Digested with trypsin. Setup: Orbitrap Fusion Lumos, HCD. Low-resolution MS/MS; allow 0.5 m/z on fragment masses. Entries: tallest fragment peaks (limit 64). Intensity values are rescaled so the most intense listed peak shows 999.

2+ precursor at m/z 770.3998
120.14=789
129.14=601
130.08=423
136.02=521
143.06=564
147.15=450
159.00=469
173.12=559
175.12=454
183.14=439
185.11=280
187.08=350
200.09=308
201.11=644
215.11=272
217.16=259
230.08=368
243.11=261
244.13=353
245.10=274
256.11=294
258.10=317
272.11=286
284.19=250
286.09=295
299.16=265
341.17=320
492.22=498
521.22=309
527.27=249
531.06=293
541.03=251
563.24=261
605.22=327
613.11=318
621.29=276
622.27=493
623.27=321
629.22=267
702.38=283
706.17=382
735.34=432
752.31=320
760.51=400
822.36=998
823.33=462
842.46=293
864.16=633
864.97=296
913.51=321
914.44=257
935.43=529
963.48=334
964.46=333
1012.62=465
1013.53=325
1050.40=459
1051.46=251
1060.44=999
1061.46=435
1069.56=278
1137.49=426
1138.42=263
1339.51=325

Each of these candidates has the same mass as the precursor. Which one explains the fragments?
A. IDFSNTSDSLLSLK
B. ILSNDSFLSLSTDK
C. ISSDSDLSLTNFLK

Select C (ISSDSDLSLTNFLK). Number of matched b and y ions: 2 for A, 2 for B and 11 for C.

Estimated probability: 0.99
Peak assignments: 120.14 (imm. F); 147.15 (y1); 173.12 (a2); 201.11 (b2); 243.11 (y2-NH3); 521.22 (y4); 605.22 (b6); 622.27 (y5); 735.34 (y6); 822.36 (y7); 823.33 (y7 13C); 935.43 (y8); 1050.40 (y9); 1051.46 (y9 13C); 1137.49 (y10); 1138.42 (y10 13C); 1339.51 (y12)